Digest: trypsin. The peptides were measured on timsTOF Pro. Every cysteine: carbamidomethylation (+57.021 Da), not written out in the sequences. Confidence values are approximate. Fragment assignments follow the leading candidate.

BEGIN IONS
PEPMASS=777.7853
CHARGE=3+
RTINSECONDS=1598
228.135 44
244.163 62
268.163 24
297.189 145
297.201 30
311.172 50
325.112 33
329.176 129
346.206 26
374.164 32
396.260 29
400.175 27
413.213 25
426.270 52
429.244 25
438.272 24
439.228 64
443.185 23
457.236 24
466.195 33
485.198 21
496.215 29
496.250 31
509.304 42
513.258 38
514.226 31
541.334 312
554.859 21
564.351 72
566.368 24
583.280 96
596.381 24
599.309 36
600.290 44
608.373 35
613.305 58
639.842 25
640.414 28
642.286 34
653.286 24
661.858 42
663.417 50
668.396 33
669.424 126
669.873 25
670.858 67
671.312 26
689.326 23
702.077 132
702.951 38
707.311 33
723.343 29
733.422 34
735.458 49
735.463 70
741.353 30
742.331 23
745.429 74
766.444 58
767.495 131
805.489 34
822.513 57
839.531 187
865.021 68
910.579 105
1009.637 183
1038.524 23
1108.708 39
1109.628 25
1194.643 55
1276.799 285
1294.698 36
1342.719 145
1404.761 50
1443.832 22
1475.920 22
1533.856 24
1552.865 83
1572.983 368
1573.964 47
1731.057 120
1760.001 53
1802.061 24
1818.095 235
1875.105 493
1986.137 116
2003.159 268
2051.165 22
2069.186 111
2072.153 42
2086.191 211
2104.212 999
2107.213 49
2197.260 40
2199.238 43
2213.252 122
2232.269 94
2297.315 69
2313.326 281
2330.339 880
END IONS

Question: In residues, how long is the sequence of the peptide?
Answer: 24 residues long.

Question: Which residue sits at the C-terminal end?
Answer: The residue is lysine (K).

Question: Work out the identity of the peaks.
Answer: 244.163 y2 +PK; 541.334 y5 +PVT; 669.424 y6 +K; 839.531 y8 +AV; 910.579 y9 +A; 1009.637 y10 +V; 1108.708 y11 +V; 554.859 y11++; 1276.799 y13 +PA; 702.951 y14++ +K; 1475.920 y15 +A; 1572.983 y16 +P; 822.513 y17++ +A; 1731.057 y18 +S; 1818.095 y19 +S; 1875.105 y20 +G; 2003.159 y21 +Q; 668.396 y21+++; 2104.212 y22 +T; 702.077 y22+++; 2232.269 y23 +Q; 228.135 b2 +VQ; 329.176 b3 +T; 457.236 b4 +Q; 661.858 b14++; 426.270 y4-H2O; 1986.137 y21-NH3; 2086.191 y22-H2O; 311.172 b3-H2O; 439.228 b4-H2O; 496.250 b5-H2O; 583.280 b6-H2O; 741.353 b8-H2O; 742.331 b8-NH3; 1038.524 b11-NH3; 1404.761 b15-NH3; 429.244 a4; 268.163 internal PAV; 297.189 internal PAK; 374.164 internal TQGS; 396.260 internal KPAV; 438.272 internal PAVVA; 509.304 internal PAVVAA; 564.351 internal PAKPAV

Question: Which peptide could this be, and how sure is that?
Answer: VQTQGSSAPAKPAVVAAVKPVTPK (prob. 0.99)